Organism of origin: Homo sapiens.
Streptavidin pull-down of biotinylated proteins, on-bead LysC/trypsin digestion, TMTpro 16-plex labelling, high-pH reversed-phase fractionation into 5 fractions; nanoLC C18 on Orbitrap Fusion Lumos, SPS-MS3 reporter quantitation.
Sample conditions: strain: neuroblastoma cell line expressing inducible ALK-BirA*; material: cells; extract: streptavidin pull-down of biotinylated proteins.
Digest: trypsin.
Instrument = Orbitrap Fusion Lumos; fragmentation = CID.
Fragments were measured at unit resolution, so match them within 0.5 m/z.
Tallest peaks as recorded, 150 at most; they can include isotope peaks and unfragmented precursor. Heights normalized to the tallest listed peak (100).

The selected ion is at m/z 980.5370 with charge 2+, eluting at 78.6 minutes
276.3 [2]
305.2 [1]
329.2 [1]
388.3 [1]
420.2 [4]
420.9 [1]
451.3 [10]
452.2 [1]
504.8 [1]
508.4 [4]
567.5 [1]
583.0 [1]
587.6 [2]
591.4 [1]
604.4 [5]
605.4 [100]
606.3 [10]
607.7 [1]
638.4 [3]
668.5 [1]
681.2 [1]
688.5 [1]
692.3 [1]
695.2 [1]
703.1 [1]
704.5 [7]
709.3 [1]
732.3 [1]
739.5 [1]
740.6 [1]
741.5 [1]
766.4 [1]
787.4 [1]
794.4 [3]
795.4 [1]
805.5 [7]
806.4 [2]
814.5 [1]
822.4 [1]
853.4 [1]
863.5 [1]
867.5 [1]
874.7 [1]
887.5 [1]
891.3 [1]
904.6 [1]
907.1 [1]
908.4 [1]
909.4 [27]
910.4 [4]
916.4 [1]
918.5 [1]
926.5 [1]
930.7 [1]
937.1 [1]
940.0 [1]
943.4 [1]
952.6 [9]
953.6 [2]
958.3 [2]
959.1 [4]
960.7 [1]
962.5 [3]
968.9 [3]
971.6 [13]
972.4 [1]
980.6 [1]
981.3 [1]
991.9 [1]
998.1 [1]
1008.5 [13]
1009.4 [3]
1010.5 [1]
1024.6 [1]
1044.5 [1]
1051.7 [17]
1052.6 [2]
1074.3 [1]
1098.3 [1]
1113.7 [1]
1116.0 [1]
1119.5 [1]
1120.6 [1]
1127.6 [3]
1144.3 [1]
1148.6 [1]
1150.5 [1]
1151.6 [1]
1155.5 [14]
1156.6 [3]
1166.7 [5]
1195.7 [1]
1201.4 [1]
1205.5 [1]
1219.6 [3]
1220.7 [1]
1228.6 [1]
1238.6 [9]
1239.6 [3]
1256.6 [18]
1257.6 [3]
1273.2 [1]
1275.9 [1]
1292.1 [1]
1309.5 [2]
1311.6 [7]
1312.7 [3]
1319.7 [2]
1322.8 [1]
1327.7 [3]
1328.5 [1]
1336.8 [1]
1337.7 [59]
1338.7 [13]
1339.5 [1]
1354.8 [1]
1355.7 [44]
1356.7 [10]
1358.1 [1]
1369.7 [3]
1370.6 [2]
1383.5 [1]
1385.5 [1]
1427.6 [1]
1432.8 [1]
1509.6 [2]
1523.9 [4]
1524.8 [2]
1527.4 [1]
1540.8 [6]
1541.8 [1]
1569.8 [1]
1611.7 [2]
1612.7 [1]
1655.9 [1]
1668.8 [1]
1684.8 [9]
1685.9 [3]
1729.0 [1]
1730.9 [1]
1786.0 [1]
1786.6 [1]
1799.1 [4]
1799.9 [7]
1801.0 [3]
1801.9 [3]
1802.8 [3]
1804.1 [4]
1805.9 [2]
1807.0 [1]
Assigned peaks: 451.3 y1 +K[+304.2071], 508.4 y2 +G, 605.4 y3 +P, 704.5 y4 +V, 805.5 y5 +T, 952.6 y6 +F, 1051.7 y7 +V, 1166.7 y8 +D, 1540.8 y11 +W[+31.9898]GV, 420.2 b1 +[+304.2071]-D, 638.4 b2 +W[+31.9898], 794.4 b4 +GV, 909.4 b5 +D, 1008.5 b6 +V, 1155.5 b7 +F, 1256.6 b8 +T, 1355.7 b9 +V, 1509.6 b11 +PG, 1523.9 y11-NH3, 1238.6 b8-H2O, 1337.7 b9-H2O, 1127.6 a7, 1327.7 a9, 971.6 p-H2O++, 452.2 y1 iso1, 606.3 y3 iso1, 795.4 b4 iso1, 806.4 y5 iso1, 910.4 b5 iso1, 953.6 y6 iso1, 1009.4 b6 iso1, 1052.6 y7 iso1, 1156.6 b7 iso1, 1239.6 b8-H2O iso1, 1257.6 b8 iso1, 1338.7 b9-H2O iso1, 1356.7 b9 iso1, 1524.8 y11-NH3 iso1, 1541.8 y11 iso1
Peptide call: [+304.2071]-DW[+31.9898]GVDVFTVPGK[+304.2071] [90%]
Mods: a TMTpro tag on the N-terminus, dioxidation on W2 and a TMTpro tag on K12; Theoretical neutral mass: 1959.0599 Da; Precursor error: -0.2 ppm; Matched intensity: 74%; Protein's organism: Escherichia coli; Measured neutral mass: 1959.059 Da